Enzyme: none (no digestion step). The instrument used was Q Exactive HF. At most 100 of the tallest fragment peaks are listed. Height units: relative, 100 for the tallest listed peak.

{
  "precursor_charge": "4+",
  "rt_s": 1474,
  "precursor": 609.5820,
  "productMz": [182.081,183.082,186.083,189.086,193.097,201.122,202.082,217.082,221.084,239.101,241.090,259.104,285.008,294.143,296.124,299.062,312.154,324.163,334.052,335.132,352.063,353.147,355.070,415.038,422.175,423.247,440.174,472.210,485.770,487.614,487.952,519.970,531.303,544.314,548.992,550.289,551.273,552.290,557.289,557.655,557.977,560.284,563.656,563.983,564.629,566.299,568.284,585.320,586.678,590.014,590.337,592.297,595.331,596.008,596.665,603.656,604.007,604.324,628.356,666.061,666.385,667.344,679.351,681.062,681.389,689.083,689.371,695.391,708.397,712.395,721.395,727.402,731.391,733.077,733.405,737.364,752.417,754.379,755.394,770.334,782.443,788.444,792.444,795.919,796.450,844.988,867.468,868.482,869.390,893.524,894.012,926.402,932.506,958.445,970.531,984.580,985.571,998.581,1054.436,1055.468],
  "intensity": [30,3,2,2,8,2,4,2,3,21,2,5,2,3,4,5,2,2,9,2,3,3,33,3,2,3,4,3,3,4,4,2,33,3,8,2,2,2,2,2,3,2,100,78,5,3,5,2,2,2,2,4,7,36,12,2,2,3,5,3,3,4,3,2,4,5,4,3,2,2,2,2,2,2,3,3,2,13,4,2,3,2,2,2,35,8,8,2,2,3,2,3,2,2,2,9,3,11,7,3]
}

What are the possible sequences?
LDKKREEAPSLRPAPPPISGGGY (confidence 99%)

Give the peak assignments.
{"182.081": "y1", "183.082": "y1 M+1", "201.122": "a2", "202.082": "int. SGG", "239.101": "y2", "259.104": "int. SGGG", "296.124": "y3", "335.132": "y4-H2O", "353.147": "y4", "422.175": "y5-H2O", "423.247": "b11^3", "440.174": "y5", "485.770": "b8^2", "531.303": "b14^3", "563.656": "b15^3", "563.983": "b15^3 M+1", "596.008": "b16^3", "628.356": "b17^3", "666.061": "b18^3", "666.385": "b18^3 M+1", "712.395": "b12^2", "733.077": "b21^3", "733.405": "y15^2", "796.450": "b14^2", "844.988": "b15^2", "893.524": "b16^2", "894.012": "b16^2 M+1", "970.531": "b8", "998.581": "b18^2"}

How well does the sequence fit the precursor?
Compared with the calculated m/z (609.5815), the error amounts to +0.8 ppm.

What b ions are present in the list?
b8, b11, b12, b14, b15, b16, b17, b18 and b21.